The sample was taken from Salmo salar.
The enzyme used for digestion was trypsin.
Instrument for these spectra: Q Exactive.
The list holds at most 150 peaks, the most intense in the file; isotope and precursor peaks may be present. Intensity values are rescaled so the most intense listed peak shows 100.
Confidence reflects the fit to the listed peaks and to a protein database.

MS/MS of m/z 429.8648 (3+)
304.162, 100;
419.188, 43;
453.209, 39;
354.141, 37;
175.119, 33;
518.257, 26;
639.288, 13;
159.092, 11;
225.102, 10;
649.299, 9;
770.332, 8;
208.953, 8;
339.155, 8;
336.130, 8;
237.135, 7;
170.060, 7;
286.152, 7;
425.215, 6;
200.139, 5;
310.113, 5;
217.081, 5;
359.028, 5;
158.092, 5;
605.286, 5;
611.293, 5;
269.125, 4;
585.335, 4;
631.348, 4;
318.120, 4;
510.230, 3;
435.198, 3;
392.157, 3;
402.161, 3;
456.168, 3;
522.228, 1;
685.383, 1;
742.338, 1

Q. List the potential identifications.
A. DTHVWMVDER - very strong

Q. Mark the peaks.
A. y(1)-NH3 (158.09), imm W (159.09), y(1) (175.12), b(2) (217.08), internal HV (237.14), y(2)-H2O (286.15), y(2) (304.16), b(3)-H2O (336.13), b(3) (354.14), y(3)-NH3 (402.16), y(3) (419.19), a(4) (425.22), b(7)(2+) (435.20), b(4) (453.21), y(4) (518.26), a(5) (611.29), b(5) (639.29), y(5) (649.30), a(6) (742.34), b(6) (770.33)